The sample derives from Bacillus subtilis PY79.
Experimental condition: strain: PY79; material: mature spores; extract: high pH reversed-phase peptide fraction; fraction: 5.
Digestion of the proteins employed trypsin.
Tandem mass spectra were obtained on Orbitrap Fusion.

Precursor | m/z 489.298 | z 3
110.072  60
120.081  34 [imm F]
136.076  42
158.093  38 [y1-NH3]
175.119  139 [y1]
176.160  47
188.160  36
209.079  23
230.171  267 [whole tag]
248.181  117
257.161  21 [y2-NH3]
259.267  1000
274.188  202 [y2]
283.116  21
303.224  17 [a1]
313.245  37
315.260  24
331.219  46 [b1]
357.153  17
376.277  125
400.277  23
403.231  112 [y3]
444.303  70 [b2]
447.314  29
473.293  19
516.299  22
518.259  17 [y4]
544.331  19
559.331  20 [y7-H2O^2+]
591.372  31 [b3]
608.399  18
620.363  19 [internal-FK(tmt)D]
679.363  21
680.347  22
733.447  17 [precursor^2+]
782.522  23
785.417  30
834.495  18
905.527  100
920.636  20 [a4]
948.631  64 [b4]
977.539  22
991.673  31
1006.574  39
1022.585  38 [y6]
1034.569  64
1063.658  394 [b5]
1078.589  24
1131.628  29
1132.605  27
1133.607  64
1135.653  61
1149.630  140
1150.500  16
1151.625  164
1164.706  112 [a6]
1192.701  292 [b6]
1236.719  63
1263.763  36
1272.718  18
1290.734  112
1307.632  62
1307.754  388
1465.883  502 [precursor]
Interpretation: (tmt)-TLFK(tmt)DEVR
Assignment confidence: 99%
Modifications: a TMT 6/10/11-plex tag on the N-terminus and a TMT 6/10/11-plex tag on K4
Explained intensity: 43%
Bond coverage: 7 of 7
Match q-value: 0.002
Protein match: GMP synthase [glutamine-hydrolyzing] (guaA, P29727)
Position in protein: 366-373
Cleavage: one end was not made by the enzyme
Residues whose order the peaks leave open: none